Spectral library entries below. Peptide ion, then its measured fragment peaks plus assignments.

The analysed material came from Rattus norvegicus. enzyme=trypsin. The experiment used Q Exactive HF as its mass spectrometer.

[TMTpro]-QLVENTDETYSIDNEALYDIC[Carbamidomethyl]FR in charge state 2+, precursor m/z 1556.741
175.119, 10 <y1>
230.170, 6
233.180, 5
305.161, 2 <y2-NH3>
305.214, 7 <intact tag>
322.187, 4 <y2>
322.241, 2
405.278, 10 <a1>
433.273, 59 <b1>
465.191, 5 <y3-NH3>
482.217, 11 <y3>
518.362, 9 <a2>
546.357, 48 <b2>
578.275, 2 <y4-NH3>
595.302, 69 <y4>
617.431, 10 <a3>
645.425, 45 <b3>
693.301, 3 <y5-NH3>
710.329, 16 <y5>
746.473, 4 <a4>
774.468, 32 <b4>
860.516, 4 <a5>
873.391, 18 <y6>
888.510, 18 <b5>
961.562, 2 <a6>
986.476, 14 <y7>
989.558, 9 <b6>
1057.513, 26 <y8>
1087.563, 3 <b7-NH3>
1104.585, 25 <b7>
1168.546, 2 <y9-H2O>
1186.555, 8 <y9>
1205.631, 2 <a8>
1216.605, 2 <b8-NH3>
1233.628, 13 <b8>
1283.574, 7 <y10-NH3>
1290.655, 2
1300.599, 67 <y10>
1316.662, 6 <b9-H2O>
1334.676, 12 <b9>
1398.603, 3 <y11-NH3>
1415.626, 21 <y11>
1469.740, 2 <a10>
1479.725, 4 <b10-H2O>
1497.739, 7 <b10>
1528.708, 9 <y12>
1566.756, 4 <b11-H2O>
1584.771, 6 <b11>
1615.741, 18 <y13>
1679.843, 4 <b12-H2O>
1778.803, 10 <y14>
1812.882, 6 <b13>
1879.853, 10 <y15>
1990.885, 2 <y16-H2O>
2008.896, 13 <y16>
2055.962, 4 <b15>
2123.921, 4 <y17>
2224.972, 3 <y18>
2340.017, 4
2470.054, 2
3068.454, 3
3077.437, 7
3095.455, 36
3113.476, 100
ID confidence: 99%